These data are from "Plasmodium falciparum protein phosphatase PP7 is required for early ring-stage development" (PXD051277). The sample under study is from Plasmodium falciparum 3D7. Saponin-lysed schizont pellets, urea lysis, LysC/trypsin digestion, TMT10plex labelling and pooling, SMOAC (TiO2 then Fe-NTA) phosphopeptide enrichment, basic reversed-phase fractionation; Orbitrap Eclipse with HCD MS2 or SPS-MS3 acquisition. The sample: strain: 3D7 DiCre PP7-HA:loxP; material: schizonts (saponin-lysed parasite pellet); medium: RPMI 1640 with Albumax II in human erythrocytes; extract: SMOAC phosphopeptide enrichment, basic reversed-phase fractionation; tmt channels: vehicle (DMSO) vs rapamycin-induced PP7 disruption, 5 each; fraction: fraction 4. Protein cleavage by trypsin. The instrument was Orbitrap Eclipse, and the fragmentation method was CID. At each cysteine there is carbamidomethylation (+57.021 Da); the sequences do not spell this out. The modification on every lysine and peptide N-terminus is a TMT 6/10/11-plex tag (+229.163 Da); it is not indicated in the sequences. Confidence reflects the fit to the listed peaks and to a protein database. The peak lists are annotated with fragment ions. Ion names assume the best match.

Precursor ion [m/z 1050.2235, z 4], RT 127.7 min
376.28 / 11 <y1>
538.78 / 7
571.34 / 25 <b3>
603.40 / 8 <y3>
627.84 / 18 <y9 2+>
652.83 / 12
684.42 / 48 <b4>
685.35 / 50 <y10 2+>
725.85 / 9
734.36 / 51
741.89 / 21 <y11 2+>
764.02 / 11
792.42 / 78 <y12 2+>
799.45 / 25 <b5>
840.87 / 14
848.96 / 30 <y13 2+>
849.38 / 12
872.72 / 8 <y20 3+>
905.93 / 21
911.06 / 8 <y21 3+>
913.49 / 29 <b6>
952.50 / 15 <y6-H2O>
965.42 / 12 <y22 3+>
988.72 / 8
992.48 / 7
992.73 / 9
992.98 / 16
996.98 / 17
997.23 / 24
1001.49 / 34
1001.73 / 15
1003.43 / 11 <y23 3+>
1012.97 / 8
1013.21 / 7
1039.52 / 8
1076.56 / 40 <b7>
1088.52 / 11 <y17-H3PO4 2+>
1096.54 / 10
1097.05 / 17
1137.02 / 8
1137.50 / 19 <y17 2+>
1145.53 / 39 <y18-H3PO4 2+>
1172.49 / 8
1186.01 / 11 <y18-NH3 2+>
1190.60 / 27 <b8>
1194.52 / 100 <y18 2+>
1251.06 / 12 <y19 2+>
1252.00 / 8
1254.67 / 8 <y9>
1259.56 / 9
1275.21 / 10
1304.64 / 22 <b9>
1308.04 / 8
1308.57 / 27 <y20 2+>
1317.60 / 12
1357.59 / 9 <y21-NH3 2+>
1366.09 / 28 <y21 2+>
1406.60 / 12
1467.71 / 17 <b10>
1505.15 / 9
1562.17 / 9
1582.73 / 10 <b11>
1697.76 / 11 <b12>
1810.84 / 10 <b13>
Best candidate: NNIIDNYNNYDDINS(ph)S(ph)NEITIDGLNHDDNIK (prob. 0.98)
Molecular formula: C165[13C]8H269N45[15N]2O70P2; Intensity explained: 66%; Backbone bonds with an ion: 19 of 30; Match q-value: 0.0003; Taxon: Plasmodium falciparum; Order not fixed by the main ion series: N1-I3, S15-E18, G23-D28, N29-I30